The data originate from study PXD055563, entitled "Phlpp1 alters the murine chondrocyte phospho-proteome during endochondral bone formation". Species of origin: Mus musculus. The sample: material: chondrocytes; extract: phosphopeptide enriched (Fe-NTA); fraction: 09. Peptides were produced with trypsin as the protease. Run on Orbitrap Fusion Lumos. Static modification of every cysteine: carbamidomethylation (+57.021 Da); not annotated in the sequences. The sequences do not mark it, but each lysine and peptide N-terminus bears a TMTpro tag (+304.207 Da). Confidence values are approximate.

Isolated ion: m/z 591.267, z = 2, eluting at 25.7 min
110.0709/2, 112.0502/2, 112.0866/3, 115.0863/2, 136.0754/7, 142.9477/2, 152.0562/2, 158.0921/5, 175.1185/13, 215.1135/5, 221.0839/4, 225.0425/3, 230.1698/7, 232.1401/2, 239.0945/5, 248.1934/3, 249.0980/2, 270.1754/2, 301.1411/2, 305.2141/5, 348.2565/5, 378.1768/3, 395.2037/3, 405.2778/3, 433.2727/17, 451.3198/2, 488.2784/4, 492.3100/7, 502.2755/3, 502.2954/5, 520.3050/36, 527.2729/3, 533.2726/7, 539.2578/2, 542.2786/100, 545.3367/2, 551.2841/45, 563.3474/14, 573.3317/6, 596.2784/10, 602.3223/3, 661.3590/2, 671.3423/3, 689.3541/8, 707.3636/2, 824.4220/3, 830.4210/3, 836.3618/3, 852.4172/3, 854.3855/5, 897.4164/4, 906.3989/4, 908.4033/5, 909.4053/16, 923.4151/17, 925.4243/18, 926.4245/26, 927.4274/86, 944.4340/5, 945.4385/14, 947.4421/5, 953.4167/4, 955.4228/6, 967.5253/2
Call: GGS(ph)GGSYGR (very strong)
PTMs: phosphorylation on S3 | Matched intensity: 29% | Protein's organism: Homo sapiens | Precursor neutral mass: 1180.519 Da | Residues whose order the peaks leave open: G1-S3, G5-S6
Annotation: {"112.0866": "immonium R-NH3", "136.0754": "immonium Y", "158.0921": "y1-NH3", "175.1185": "y1", "215.1135": "y2-NH3", "232.1401": "y2", "305.2141": "cleaved tag", "378.1768": "y3-NH3", "395.2037": "y3", "488.2784": "b3-H3PO4", "539.2578": "y5", "542.2786": "p-H3PO4(2+)", "596.2784": "y6", "602.3223": "b5-H3PO4", "689.3541": "b6-H3PO4", "852.4172": "b7-H3PO4"}